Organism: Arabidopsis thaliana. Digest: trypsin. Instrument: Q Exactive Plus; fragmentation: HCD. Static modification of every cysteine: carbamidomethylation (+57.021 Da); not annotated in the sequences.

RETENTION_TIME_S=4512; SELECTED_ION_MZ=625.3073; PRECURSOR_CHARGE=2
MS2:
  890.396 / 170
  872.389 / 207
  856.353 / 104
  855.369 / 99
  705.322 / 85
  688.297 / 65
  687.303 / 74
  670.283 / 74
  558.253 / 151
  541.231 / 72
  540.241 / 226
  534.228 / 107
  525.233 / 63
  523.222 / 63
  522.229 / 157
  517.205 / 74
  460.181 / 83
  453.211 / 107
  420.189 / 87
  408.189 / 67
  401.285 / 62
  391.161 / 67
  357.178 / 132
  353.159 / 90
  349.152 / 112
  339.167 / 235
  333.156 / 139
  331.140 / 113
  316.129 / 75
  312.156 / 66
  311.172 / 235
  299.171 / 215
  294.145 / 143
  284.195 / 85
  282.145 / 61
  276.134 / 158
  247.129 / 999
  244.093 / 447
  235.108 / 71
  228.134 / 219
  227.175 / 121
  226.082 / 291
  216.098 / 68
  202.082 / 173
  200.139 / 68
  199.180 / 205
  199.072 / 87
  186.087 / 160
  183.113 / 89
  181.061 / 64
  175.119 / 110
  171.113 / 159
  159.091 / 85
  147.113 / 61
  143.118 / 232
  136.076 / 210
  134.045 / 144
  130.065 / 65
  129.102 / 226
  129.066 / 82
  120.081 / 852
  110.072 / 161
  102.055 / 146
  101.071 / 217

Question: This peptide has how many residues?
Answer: 11 residues long.

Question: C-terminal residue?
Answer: D, that is, aspartate.

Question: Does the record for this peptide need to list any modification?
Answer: No modifications to list.

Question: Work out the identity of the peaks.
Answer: y2 at 247.129, F immonium at 120.081, b2 at 244.093, b2-18 at 226.082, b3-18 at 339.167, int GL-28 at 143.118, b5-18 at 540.241, int NI at 228.134, Q immonium at 101.071, int QGL at 299.171, b8-18 at 872.389, int LL-28 at 199.180, int NS at 202.082, b8 at 890.396, int QG at 186.087, int GL at 171.113, int FQ at 276.134, b5 at 558.253, a1 at 102.055, y1 at 134.045, int FQG at 333.156, b3 at 357.178, int LL at 227.175, int NSF-18 at 331.140, int NSF at 349.152, b4-18 at 453.211, int SFQG at 420.189, int GLL at 284.195, b6 at 705.322, b6-18 at 687.303, b5-17 at 541.231, int SF at 235.108, a2 at 216.098, int NI-28 at 200.139, b6-17 at 688.297

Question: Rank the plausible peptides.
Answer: ENINSFQGLLD (almost certain, 99%)

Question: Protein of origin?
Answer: ATP synthase subunit beta-1, mitochondrial (At5g08670, P83483), residues 513 to 523 (other genes whose proteins hold it: 3).

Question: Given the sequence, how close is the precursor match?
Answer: The calculated m/z equals 625.3066; accordingly, the error equals +1.1 ppm.

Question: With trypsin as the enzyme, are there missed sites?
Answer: No, none.

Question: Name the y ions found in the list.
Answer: y1 and y2.